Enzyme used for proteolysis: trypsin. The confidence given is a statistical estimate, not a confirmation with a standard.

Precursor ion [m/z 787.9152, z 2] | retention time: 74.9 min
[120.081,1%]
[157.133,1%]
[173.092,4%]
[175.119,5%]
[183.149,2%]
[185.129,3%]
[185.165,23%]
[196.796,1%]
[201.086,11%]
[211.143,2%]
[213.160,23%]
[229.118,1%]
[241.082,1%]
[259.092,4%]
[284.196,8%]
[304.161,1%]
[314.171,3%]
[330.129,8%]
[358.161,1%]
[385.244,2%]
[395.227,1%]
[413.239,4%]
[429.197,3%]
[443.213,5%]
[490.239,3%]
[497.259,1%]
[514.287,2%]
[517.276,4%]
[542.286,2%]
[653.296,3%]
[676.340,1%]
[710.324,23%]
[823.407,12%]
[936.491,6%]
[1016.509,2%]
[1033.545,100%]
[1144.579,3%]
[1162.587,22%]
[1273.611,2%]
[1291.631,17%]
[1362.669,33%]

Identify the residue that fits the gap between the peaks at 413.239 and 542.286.
The distance between the peaks is 129.047, which fits the residue mass of glutamate (E), 129.043.

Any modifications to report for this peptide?
None to report.

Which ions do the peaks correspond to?
mz,ion
175.119,y1 +R
304.161,y2 +E
490.239,y3 +W
710.324,y5 +GY
823.407,y6 +L
936.491,y7 +L
1033.545,y8 +P
517.276,y8^2
1162.587,y9 +E
1291.631,y10 +E
1362.669,y11 +A
213.160,b2 +VL
284.196,b3 +A
413.239,b4 +E
542.286,b5 +E
1016.509,y8-NH3
1144.579,y9-H2O
1273.611,y10-H2O
395.227,b4-H2O
185.165,a2
385.244,a4
514.287,a5
157.133,internal-LA-CO
173.092,internal-AE-CO
183.149,internal-PL-CO
185.129,internal-LA
201.086,internal-AE
211.143,internal-PL
241.082,internal-EE-H2O
259.092,internal-EE
314.171,internal-LAE
330.129,internal-AEE
443.213,internal-LAEE

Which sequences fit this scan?
VLAEEPLLGYWER, confident

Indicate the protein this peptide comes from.
T6SS Phospholipase effector Tle1-like catalytic domain-containing protein (SMACR_02051, A0A8S8ZWN8), residues 683 to 695.

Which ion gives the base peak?
For m/z 1033.545, the assignment is y8: the last 8 residues (PLLGYWER), charge 1+.

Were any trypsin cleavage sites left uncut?
No missed cleavages.